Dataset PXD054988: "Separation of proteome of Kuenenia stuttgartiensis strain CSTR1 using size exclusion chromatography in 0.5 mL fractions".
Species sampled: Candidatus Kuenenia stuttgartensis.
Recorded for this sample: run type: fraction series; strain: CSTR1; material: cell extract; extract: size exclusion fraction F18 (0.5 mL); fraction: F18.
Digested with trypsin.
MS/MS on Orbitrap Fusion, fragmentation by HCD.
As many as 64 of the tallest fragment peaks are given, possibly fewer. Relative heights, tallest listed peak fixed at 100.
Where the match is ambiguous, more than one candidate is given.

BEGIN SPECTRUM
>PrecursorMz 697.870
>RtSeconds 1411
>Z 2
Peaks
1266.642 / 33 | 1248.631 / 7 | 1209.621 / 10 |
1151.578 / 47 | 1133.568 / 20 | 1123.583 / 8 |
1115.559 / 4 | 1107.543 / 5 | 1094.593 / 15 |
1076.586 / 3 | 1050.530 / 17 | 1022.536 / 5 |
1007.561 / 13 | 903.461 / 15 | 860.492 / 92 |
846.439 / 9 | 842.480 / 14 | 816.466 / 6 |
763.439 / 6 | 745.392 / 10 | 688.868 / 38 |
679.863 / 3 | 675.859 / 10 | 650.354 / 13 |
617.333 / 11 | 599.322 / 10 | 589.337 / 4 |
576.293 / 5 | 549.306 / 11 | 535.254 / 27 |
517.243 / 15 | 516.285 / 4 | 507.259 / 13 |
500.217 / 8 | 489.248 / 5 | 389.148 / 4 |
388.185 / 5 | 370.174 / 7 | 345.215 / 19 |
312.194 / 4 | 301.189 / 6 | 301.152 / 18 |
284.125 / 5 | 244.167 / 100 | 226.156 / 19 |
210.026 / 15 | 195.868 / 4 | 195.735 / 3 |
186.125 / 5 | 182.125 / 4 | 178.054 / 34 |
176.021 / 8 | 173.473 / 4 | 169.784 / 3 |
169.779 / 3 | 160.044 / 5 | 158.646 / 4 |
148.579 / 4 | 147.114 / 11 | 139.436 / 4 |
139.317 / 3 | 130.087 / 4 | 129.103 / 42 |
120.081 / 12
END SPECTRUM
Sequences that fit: {"KGDSFPLTGFTPK": "secure"}
Formula: C65H99N15O19
Backbone bonds with an ion: 12 of 12
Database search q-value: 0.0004
Species: Kuenenia stuttgartiensis
Neutral mass: 1393.725 Da
Interpreted peaks:
ion	m/z
y1+ +K	147.114
y2+ +P	244.167
y3+ +T	345.215
y5+ +GF	549.306
y6+ +T	650.354
y7+ +L	763.439
y8+ +P	860.492
y9+ +F	1007.561
y10+ +S	1094.593
y11+ +D	1209.621
y12+ +G	1266.642
b2+ +KG	186.125
b3+ +D	301.152
b4+ +S	388.185
b5+ +F	535.254
b7+ +PL	745.392
b8+ +T	846.439
b9+ +G	903.461
b10+ +F	1050.530
b11+ +T	1151.578
b11++	576.293
b12+ +P	1248.631
y1-H2O+	129.103
y1-NH3+	130.087
y2-H2O+	226.156
y8-H2O+	842.480
y10-H2O+	1076.586
b3-NH3+	284.125
b4-H2O+	370.174
b5-H2O+	517.243
b11-H2O+	1133.568
a5+	507.259
a10+	1022.536
a11+	1123.583
parent-H2O++	688.868
internal PLT	312.194
internal PLTGF	516.285
internal PLTGFT	617.333
immonium F	120.081